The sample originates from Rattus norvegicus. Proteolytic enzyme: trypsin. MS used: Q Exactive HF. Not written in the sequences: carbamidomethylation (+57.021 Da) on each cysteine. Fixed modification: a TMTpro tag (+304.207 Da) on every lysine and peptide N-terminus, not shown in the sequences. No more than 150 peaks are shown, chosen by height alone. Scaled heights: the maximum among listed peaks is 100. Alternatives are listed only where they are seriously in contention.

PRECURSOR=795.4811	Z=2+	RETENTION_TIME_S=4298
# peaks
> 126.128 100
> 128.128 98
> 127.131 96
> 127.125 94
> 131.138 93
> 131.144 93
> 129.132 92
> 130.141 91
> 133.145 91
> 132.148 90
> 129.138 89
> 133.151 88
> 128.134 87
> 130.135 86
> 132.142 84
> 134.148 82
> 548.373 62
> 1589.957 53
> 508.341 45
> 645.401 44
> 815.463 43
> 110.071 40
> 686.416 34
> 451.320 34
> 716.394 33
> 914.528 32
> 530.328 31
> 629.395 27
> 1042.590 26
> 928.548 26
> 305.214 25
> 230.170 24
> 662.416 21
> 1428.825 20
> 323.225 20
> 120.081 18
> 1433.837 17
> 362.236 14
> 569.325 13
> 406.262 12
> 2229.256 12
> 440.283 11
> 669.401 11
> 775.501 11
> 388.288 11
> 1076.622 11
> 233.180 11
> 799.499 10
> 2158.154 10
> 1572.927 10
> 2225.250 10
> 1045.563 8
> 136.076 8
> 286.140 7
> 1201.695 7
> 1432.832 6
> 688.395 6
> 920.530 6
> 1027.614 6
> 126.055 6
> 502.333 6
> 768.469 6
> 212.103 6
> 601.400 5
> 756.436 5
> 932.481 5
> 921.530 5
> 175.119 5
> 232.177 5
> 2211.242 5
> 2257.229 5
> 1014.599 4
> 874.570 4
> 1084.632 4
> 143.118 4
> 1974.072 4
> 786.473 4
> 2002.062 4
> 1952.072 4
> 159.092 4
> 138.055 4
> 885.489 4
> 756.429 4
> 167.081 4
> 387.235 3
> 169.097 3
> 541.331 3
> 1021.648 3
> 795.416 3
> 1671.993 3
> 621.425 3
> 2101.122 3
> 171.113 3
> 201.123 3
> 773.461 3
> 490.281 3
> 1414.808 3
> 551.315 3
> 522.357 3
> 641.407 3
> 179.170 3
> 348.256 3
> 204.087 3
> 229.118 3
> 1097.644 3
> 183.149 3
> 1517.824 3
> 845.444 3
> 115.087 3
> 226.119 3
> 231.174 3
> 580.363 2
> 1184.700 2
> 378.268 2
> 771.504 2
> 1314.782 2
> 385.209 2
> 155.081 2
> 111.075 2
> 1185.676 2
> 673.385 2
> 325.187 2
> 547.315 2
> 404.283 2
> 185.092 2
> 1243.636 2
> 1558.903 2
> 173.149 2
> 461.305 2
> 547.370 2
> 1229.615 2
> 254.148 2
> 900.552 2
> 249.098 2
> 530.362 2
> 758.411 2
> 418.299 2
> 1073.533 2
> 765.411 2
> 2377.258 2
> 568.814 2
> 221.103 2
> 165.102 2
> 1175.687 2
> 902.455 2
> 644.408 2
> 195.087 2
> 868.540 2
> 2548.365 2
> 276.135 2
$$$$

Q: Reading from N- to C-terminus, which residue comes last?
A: Lysine, written K.

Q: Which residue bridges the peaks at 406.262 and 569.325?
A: Peak-to-peak difference 163.063; matches tyrosine (Y), residue mass 163.063.

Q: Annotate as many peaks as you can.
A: y1 = 451.320, y2 = 548.373, y3 = 662.416, y4 = 775.501, y5 = 874.570, y7 = 1184.700, b1 = 406.262, b2 = 569.325, b3 = 716.394, b4 = 815.463, b5 = 928.548, b6 = 1042.590, y2-18 = 530.362, y3-18 = 644.408, b2-18 = 551.315, a1 = 378.268, a2 = 541.331, a3 = 688.395, a5 = 900.552, a6 = 1014.599, parent-18^2 = 786.473, parent = 1589.957, int(INP) = 325.187, immonium F = 120.081, immonium Y = 136.076, whole tag = 305.214, reporter = 126.128, reporter = 127.125, reporter = 127.131, reporter = 128.128, reporter = 128.134, reporter = 129.132, reporter = 129.138, reporter = 130.135, reporter = 130.141, reporter = 131.138, reporter = 131.144, reporter = 132.142, reporter = 132.148, reporter = 133.145, reporter = 133.151, reporter = 134.148

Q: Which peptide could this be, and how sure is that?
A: TYFVINPK
Match probability: 0.99
Competing matches: none close